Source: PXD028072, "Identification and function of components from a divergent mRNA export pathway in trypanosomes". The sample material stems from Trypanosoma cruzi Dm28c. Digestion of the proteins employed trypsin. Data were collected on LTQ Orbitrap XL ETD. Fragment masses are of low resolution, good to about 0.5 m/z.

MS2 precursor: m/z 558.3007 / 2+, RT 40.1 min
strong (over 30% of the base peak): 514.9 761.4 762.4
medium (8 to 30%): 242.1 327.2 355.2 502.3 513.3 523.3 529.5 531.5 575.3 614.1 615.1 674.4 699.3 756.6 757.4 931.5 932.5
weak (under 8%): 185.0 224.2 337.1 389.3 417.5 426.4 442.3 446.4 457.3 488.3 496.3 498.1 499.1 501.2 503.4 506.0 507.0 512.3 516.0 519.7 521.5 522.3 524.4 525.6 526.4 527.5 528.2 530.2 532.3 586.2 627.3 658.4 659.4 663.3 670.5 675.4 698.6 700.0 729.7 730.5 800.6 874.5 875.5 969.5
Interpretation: SPGISVEEAVK - almost certain
Mods: none
Formula: C48H82N12O18
Calculated monoisotopic mass: 1114.5870 Da
Precursor mass error: -0.1 ppm
Share of listed intensity explained: 55%
Backbone bonds with an ion: 8 of 10
Organism: Trypanosoma cruzi
Fragment assignments: y4 (446.4); y5 (575.3); y6 (674.4); y7 (761.4); y8 (874.5); y9 (931.5); y10(2+) (514.9); b2 (185.0); b3 (242.1); b4 (355.2); b5 (442.3); b10 (969.5); b3-18 (224.2); b6-18 (523.3); a4 (327.2); a6 (513.3); y6 M+1 (675.4); y7 M+1 (762.4); y9 M+1 (932.5)